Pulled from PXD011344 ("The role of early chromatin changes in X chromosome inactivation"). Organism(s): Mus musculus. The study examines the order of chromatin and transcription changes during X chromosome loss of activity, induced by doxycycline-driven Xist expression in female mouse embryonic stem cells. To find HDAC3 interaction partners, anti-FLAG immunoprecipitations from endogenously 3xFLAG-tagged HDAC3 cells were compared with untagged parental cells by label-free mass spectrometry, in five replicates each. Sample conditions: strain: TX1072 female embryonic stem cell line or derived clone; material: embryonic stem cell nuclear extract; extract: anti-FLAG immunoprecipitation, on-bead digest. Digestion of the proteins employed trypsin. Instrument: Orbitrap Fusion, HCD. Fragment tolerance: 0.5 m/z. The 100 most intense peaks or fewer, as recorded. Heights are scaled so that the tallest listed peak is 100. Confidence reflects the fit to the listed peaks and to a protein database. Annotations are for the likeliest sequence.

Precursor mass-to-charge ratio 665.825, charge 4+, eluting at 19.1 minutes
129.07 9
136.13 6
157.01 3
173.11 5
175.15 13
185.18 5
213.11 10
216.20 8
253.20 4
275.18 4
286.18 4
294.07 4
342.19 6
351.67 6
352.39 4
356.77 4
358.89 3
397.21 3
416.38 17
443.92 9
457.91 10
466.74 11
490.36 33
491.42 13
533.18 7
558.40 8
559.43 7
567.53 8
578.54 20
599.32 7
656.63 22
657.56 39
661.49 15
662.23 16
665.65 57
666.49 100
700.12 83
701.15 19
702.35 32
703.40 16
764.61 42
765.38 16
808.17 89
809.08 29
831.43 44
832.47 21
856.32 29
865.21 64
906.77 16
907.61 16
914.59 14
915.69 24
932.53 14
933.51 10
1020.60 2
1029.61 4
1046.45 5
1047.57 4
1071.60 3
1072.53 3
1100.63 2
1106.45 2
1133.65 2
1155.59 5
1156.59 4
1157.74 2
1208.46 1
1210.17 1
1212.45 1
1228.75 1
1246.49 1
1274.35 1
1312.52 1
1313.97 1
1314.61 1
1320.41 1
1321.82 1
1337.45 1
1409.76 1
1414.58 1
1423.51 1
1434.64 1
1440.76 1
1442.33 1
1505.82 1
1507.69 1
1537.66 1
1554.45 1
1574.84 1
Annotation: [(136.13, "imm Y"), (157.01, "y1-H2O"), (175.15, "y1"), (253.20, "b2-NH3"), (286.18, "y2-NH3"), (294.07, "b5^2"), (351.67, "b6^2"), (416.38, "y3"), (466.74, "b8^2"), (490.36, "b4"), (491.42, "b4 M+1"), (567.53, "b10^2 or b15^3"), (578.54, "y10^2"), (656.63, "y11^2"), (661.49, "precursor-H2O^4"), (700.12, "y12^2"), (702.35, "b6"), (703.40, "b6 M+1"), (764.61, "y13^2"), (808.17, "y14^2"), (831.43, "b7"), (832.47, "b7 M+1"), (856.32, "y15-H2O^2 or y15-NH3^2"), (865.21, "y15^2"), (906.77, "y16-H2O^2"), (914.59, "b16^2"), (915.69, "y16^2"), (932.53, "b8"), (933.51, "b8 M+1"), (1029.61, "b9-NH3"), (1046.45, "b9"), (1047.57, "b9 M+1"), (1133.65, "b10"), (1155.59, "y10"), (1156.59, "y10 M+1"), (1505.82, "b13")]
Likeliest peptide: LRGYPDETNSESRPPQQSCVLQR
ID confidence: 99%
Other contenders: none
Modifications: none
Explained intensity: 62%
Cleavages seen: 13 of 22
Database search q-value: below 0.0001
Order not shown by the fragments: L1-Y4, P14-Q16, Q17-V20, L21-Q22